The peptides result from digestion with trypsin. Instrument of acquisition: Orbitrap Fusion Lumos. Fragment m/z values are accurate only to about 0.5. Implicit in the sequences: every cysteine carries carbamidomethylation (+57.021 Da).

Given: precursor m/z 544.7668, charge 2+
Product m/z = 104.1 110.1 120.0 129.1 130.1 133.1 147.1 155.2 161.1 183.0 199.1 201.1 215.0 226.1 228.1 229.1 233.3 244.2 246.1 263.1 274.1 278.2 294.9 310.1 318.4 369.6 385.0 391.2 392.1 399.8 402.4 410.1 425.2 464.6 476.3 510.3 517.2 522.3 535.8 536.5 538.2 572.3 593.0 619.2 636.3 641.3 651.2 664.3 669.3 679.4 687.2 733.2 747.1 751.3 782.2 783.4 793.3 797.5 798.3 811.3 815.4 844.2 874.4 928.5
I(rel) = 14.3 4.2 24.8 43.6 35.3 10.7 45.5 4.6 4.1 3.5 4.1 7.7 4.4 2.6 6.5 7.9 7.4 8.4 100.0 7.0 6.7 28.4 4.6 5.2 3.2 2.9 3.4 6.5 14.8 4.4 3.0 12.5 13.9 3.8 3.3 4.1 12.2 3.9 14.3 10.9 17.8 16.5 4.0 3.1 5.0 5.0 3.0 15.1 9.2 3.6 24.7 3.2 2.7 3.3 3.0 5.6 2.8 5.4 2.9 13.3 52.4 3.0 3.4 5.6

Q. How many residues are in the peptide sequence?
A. Number of residues: 8.

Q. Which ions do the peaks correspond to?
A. {"147.1": "y1", "278.2": "y2", "425.2": "y3", "572.3": "y4", "687.2": "y5", "815.4": "y6", "928.5": "y7", "274.1": "b2", "517.2": "b4", "664.3": "b5", "811.3": "b6", "129.1": "y1-18", "669.3": "y5-18", "797.5": "y6-18", "793.3": "b6-18", "133.1": "a1", "246.1": "a2", "636.3": "a5", "783.4": "a6", "535.8": "parent-18^2", "104.1": "immonium M", "120.0": "immonium F"}

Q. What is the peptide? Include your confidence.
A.
1. CIKDFFMK - 99%

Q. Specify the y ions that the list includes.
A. y1, y2, y3, y4, y5, y6 and y7.

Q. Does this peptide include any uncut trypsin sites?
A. After K3; 1 in total.